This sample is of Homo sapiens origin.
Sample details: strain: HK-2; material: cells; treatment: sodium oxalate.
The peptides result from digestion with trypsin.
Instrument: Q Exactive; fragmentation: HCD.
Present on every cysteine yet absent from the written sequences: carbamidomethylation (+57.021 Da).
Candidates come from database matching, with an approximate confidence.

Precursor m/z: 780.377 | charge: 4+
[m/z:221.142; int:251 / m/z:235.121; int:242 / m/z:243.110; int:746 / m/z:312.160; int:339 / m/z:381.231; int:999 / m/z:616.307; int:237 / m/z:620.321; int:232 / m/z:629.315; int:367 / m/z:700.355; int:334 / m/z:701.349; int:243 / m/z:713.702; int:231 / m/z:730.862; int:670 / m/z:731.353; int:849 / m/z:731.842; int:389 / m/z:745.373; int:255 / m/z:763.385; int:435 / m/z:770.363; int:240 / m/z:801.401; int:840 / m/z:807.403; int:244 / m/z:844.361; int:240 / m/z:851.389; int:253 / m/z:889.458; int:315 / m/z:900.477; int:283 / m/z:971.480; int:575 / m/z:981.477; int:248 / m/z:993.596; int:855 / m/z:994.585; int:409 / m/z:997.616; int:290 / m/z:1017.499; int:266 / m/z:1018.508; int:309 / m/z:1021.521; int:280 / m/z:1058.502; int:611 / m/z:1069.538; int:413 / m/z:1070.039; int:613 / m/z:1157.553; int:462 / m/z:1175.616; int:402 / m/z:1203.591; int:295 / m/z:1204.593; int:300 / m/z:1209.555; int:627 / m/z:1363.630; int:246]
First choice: YPSSNPESPVVIFYSEIGSEEFSNFHR, about even
Precursor neutral mass: 3117.479 Da
Peak annotations: {"b2-H2O": 243.110, "y6": 807.403, "b8-H2O": 844.361, "y14++": 851.389, "b11": 1157.553}